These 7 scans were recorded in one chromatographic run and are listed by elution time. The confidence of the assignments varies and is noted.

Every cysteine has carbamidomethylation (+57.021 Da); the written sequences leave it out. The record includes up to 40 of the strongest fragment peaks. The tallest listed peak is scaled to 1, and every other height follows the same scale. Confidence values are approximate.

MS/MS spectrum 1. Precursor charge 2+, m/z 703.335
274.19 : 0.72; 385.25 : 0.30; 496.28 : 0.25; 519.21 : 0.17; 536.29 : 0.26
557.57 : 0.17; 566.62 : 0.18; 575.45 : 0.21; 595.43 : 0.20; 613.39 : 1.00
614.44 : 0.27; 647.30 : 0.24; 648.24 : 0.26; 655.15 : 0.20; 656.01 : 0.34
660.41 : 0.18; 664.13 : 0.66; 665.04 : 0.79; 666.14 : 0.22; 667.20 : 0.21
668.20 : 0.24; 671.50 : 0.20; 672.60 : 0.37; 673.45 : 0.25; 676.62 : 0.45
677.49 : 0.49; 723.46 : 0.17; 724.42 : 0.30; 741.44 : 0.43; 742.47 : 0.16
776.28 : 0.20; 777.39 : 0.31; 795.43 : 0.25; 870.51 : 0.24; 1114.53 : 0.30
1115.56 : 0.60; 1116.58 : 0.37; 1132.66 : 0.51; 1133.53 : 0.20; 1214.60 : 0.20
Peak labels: {"y5": 613.39, "y2": 274.19, "b9": 1132.66, "y6": 741.44, "b3": 385.25, "b9-H2O": 1114.53, "y6-NH3": 724.42, "y5 13C": 614.44, "b4": 536.29, "b5-NH3": 648.24, "b5-H2O": 647.30, "y7": 870.51, "y9++": 575.45, "b10-NH3": 1214.60, "b6-NH3": 776.28, "b9 13C": 1133.53, "y5-H2O": 595.43, "y6-H2O": 723.46, "b4-NH3": 519.21, "y6 13C": 742.47}
Best match: QQQEEQPLEVR + a sodium ion in place of a proton (+21.982 Da) (site open) (high)

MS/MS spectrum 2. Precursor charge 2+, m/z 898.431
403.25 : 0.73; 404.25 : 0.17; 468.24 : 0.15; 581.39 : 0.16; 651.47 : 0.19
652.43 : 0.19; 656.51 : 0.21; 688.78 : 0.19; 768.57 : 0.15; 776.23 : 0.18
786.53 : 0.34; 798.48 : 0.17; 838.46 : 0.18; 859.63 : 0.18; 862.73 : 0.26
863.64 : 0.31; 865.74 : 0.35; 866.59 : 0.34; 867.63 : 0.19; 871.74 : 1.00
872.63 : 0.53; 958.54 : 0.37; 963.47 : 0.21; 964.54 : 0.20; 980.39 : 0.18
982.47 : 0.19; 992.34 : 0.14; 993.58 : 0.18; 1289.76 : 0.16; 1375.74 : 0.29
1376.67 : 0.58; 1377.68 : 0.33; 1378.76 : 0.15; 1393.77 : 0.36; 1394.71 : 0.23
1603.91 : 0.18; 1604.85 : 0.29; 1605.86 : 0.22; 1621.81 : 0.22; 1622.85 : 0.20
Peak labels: none made
Best match: no reliable match

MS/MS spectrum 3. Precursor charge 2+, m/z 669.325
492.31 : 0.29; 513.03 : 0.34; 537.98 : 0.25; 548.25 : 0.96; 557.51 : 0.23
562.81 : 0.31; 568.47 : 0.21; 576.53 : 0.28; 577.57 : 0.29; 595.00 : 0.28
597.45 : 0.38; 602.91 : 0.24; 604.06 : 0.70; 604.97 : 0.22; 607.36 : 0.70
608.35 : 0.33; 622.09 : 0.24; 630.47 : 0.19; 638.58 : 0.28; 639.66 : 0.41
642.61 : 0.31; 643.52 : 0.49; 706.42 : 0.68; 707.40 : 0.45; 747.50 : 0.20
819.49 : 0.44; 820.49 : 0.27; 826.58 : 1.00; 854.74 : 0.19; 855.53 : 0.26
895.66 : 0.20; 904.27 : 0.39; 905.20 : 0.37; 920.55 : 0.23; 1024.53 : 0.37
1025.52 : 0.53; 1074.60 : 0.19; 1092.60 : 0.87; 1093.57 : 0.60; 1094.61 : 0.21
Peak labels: {"y10": 1092.60, "y5": 607.36, "y11++": 604.06, "y6": 706.42, "y10 13C": 1093.57, "y7": 819.49, "y5 13C": 608.35, "y4": 492.31, "y11-H2O++": 595.00, "y7 13C": 820.49, "y10-H2O++": 537.98, "y8": 920.55, "y10-H2O": 1074.60}
Best match: MNN(+0.98)GTLVDTMIK (high)
Modified residues: deamidation on N3

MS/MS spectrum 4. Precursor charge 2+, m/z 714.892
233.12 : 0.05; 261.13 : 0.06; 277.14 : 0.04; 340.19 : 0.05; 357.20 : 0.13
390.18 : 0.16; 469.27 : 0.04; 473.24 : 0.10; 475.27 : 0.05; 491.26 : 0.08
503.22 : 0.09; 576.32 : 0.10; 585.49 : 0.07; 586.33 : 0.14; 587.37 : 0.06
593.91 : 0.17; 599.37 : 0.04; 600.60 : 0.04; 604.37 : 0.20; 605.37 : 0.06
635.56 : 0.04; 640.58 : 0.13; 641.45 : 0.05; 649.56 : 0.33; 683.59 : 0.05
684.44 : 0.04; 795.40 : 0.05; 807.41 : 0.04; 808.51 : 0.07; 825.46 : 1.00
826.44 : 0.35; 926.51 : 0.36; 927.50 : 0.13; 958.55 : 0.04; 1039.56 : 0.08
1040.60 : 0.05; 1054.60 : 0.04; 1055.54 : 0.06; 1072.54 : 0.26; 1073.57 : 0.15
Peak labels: {"y7": 825.46, "y8": 926.51, "y7 13C": 826.44, "b11++ or y11-H2O++": 649.56, "b9": 1072.54, "b5": 604.37, "b3": 390.18, "b9 13C": 1073.57, "b5-H2O": 586.33, "y8 13C": 927.50, "y3": 357.20, "a5": 576.32, "b4": 503.22, "y9": 1039.56, "y7-NH3": 808.51, "b9-NH3": 1055.54, "b5 13C": 605.37, "b2": 261.13, "b5-H2O 13C": 587.37, "a2": 233.12, "y9 13C": 1040.60, "a4": 475.27, "y3-NH3": 340.19, "b9-H2O": 1054.60, "b8": 958.55, "y5": 599.37, "y7-H2O": 807.41}
Best match: LFEITPEKNPQL (very high)
Modified residues: none; Termini: one end was not made by the enzyme

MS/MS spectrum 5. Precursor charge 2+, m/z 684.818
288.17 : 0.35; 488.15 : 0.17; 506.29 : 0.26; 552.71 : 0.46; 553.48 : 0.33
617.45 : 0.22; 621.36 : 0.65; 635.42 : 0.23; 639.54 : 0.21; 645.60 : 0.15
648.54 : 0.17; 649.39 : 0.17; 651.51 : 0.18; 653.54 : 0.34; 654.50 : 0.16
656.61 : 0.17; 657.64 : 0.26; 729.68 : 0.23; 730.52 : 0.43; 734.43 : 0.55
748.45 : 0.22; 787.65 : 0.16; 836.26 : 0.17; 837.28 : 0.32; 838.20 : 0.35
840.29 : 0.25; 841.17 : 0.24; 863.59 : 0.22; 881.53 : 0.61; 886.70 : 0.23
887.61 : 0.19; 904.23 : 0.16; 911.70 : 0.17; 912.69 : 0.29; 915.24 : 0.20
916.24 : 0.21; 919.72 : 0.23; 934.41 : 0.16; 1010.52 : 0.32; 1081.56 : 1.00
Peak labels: {"y9": 1081.56, "b5": 621.36, "b2": 288.17, "y4": 506.29, "b7": 863.59, "y6": 748.45, "y8 or b8": 934.41}
Best match: TWFDAELACQK (very low)

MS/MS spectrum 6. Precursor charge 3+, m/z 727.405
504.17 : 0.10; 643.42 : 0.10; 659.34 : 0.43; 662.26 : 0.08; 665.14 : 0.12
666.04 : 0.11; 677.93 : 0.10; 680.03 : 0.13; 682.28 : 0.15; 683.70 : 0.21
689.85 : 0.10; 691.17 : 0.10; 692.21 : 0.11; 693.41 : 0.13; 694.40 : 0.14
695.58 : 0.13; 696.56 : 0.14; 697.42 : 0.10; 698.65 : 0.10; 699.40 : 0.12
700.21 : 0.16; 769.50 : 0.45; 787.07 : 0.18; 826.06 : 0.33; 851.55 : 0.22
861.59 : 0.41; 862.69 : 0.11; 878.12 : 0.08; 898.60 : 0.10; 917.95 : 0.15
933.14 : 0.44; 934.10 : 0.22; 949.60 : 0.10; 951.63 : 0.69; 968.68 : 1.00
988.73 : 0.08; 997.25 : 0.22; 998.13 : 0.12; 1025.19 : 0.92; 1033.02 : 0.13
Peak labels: {"y17++": 968.68, "y18++ or b18++": 1025.19, "b17++": 951.63, "y13++": 769.50, "y15++": 861.59, "y14++": 826.06, "y16++": 917.95, "b13++": 696.56, "b6": 643.42, "b16++": 878.12}
Best match: MITLAIPVNKPGRFESFFL (very high)
Modified residues: none; Termini: one end was not made by the enzyme

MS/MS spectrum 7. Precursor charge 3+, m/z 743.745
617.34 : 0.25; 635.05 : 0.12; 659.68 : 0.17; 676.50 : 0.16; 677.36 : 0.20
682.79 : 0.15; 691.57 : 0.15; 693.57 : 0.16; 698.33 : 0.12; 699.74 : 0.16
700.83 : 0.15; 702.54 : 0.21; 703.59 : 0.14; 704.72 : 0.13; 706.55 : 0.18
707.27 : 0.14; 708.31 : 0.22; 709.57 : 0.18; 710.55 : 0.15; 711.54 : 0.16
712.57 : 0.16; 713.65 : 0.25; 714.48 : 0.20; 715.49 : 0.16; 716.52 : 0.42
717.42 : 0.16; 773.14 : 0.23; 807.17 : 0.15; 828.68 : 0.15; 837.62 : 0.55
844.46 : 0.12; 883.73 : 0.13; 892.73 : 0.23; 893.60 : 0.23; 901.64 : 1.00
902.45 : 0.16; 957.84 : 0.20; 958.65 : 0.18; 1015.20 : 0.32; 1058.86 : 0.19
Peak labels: none made
Best match: unassigned

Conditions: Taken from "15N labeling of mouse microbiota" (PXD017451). Sample conditions: organism: Mus musculus gut microbiota; material: stool; treatment: 15N-labelled diet; mixture: labelled sample plus unlabelled day 0 reference. Enzyme used for proteolysis: trypsin. Instrument = LTQ Orbitrap Elite; fragmentation = CID. Fragments were measured at unit resolution, so match them within 0.5 m/z.